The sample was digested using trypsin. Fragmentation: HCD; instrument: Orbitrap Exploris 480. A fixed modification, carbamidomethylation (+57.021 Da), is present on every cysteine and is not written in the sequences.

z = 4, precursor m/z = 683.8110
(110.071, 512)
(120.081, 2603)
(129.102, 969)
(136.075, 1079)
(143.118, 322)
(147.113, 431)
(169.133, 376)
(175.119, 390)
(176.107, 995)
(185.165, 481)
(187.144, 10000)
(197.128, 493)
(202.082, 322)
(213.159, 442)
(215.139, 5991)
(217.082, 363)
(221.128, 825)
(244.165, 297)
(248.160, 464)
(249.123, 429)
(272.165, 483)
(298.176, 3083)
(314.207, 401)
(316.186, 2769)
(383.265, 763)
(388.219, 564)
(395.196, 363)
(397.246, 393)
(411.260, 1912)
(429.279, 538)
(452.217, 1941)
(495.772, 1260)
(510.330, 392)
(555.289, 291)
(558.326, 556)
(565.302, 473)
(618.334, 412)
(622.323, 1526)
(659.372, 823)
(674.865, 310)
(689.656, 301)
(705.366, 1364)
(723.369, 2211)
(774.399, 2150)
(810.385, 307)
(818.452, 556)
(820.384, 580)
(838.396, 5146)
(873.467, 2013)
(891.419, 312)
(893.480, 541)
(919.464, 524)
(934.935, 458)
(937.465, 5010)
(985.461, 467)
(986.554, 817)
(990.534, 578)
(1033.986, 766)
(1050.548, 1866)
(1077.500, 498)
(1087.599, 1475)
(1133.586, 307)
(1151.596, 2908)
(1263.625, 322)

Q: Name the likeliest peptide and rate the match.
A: FTNSESPTSYSHMDSDKLSGLWSR (0.99)

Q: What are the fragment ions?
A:
110.071  imm H
120.081  imm F
136.075  imm Y
175.119  y1
221.128  a2
249.123  b2
316.186  y8+++
618.334  y5
689.656  y18+++
705.366  y6
818.452  y7
891.419  y15++
934.935  y16++
985.461  y17++
1033.986  y18++
1077.500  y19++
1263.625  y11
Probably mixed in: TLTIVDTGIGM[Oxidation]TK (2+, m/z 683.37): y1 147.113, b2 215.139, y2 248.160, y3 395.196, y4 452.217, y5 565.302, y6 622.323, y7 723.369, y8 838.396, y9 937.465, y10 1050.548, y11 1151.596